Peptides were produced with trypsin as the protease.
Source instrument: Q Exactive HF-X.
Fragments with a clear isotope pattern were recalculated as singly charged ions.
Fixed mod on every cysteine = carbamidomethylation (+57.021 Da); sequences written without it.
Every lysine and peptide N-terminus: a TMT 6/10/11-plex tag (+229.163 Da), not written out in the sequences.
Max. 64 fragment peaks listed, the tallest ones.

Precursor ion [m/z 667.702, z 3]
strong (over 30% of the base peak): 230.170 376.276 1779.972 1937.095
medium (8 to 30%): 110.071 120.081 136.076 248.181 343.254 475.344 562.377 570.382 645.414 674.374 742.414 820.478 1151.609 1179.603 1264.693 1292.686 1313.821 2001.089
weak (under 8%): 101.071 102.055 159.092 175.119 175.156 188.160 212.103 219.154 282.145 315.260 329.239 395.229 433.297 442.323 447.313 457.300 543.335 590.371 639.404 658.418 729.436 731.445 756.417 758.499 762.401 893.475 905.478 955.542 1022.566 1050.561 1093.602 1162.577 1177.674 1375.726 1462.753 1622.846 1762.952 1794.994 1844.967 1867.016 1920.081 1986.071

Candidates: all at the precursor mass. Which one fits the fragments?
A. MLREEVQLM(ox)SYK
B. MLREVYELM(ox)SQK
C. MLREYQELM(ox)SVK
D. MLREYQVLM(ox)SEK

C fits best. Tally of matched b and y ions: 3 for A, 1 for B, 6 for C and 2 for D.

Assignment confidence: high
Fragment ions: immonium Q 101.071 | immonium E 102.055 | immonium Y 136.076 | whole tag 230.170 | y1 376.276 | y2 475.344 | y3 562.377 | y4-CH4SO 645.414 | b4-NH3 742.414 | y5-CH4SO 758.499 | b5-NH3 905.478 | a6 1022.566 | b6 1050.561 | a7 1151.609 | b7-NH3 1162.577 | b7 1179.603 | a8 1264.693 | b8 1292.686 | b9-CH4SO 1375.726 | b10-CH4SO 1462.753 | precursor 2001.089